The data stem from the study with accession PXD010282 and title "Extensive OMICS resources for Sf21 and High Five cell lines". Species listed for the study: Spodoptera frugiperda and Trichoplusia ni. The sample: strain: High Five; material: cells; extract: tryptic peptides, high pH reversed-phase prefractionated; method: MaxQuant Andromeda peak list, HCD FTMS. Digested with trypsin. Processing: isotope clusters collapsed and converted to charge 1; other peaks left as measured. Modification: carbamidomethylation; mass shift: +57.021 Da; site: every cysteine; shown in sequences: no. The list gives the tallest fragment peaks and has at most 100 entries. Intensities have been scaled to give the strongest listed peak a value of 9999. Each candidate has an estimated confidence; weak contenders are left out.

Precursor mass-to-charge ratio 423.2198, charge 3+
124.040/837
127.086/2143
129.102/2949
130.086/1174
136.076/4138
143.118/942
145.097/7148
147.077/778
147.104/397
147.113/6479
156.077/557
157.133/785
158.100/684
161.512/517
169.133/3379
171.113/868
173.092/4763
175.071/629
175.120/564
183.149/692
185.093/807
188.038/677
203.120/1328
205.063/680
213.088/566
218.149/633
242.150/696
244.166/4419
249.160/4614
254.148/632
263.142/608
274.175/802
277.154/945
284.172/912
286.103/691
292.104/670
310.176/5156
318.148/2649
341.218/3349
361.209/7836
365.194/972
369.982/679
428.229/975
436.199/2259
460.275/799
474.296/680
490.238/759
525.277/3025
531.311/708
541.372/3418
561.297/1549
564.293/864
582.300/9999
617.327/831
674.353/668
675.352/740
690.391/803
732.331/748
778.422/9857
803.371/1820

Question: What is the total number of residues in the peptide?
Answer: It contains 13 residues.

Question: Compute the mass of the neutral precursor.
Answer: Result 1266.638 Da; calc: (m/z − 1.00728) × 3.

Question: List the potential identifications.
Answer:
1. TALGM[Oxidation]PVGPGSHK (near certain)

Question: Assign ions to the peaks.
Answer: y6 = 582.300, y8 = 778.422, a2 = 145.097, y1 = 147.113, b2 = 173.092, y5 = 525.277, y1-H2O = 129.102, int LGM[Oxidation] = 318.148, y1-NH3 = 130.086, y4 = 428.229, y2 = 284.172, y6-H2O = 564.293, b5 = 490.238, int ALG = 242.150, int PVG = 254.148, y5^2 = 263.142

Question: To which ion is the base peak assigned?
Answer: For m/z 582.300, the assignment is y6: the last 6 residues (GPGSHK), charge 1+.

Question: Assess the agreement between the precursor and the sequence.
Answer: Theory gives m/z 423.2203; the error is then -1.2 ppm.